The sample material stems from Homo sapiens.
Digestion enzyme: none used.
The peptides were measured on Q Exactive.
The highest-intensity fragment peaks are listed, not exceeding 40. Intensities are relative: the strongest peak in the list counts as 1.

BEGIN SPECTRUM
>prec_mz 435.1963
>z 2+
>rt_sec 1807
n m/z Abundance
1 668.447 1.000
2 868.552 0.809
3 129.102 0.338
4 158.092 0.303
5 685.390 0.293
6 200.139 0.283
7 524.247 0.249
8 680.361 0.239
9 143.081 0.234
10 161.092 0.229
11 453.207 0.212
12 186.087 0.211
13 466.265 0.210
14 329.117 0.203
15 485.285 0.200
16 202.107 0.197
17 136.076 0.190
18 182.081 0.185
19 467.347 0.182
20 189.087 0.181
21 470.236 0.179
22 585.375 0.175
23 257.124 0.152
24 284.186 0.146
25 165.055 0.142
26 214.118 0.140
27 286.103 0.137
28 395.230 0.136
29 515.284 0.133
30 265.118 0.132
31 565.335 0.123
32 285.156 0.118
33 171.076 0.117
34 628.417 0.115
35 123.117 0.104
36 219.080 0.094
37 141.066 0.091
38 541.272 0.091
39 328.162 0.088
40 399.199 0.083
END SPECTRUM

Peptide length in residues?
9 residues long.

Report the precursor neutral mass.
First m/z − 1.00728, then × 2: 868.378 Da.

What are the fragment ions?
y1 +Y = 182.08, y2 +M(+15.99) = 329.12, b2 +NA = 186.09, b3 +A = 257.12, b4 +A = 328.16, b5 +A = 399.20, b6 +A = 470.24, b7 +A = 541.27, y2-CH4SO = 265.12, b6-NH3 = 453.21, b7-NH3 = 524.25, a2 = 158.09, internal AAA = 214.12, internal AAAA = 285.16, imm Y = 136.08

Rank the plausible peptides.
NAAAAAAM(+15.99)Y (0.99)
Probable second peptide in the scan: STDVAKTF/2 at m/z 434.73, with b2 = 189.09, y3 = 395.23, y4 = 466.27, y5 = 565.34, y6 = 680.36